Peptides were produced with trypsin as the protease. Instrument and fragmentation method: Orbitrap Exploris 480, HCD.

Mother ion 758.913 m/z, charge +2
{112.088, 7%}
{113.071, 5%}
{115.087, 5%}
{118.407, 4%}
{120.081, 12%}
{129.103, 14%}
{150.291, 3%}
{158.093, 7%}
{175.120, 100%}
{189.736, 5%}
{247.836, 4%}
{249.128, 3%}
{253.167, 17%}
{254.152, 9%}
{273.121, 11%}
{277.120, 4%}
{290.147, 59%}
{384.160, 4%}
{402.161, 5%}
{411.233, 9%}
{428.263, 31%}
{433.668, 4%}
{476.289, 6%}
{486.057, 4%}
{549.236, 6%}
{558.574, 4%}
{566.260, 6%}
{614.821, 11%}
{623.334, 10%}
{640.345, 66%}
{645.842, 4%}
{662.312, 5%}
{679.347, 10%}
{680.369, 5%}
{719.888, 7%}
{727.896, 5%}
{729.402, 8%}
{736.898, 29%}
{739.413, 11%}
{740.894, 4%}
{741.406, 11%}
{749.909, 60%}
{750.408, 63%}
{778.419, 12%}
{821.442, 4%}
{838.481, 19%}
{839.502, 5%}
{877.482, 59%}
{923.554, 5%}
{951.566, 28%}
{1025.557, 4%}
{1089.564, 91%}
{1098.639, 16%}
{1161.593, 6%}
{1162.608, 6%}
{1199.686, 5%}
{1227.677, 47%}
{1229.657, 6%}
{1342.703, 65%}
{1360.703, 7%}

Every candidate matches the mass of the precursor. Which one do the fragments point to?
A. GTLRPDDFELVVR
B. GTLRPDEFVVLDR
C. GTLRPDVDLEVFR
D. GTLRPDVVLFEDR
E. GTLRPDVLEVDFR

Select D (GTLRPDVVLFEDR).

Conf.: very high, 99%
Peaks accounted for:
y1 175.120
y2 290.147
y4 566.260
y5 679.347
y6 778.419
y7 877.482
y9 1089.564
y10²⁺ 623.334
b4 428.263
b6 640.345
b7 739.413
b8 838.481
b9 951.566
b9²⁺ 476.289
b10 1098.639
b11 1227.677
b12 1342.703
y1-NH3 158.093
y2-NH3 273.121
y3-NH3 402.161
y4-NH3 549.236
y5-NH3 662.312
y10-NH3²⁺ 614.821
b3-H2O 254.152
b4-NH3 411.233
a11 1199.686
precursor-H2O²⁺ 749.909
internal FE 277.120
R-NH3 immonium 112.088
F immonium 120.081
precursor-H2O²⁺ iso1 750.408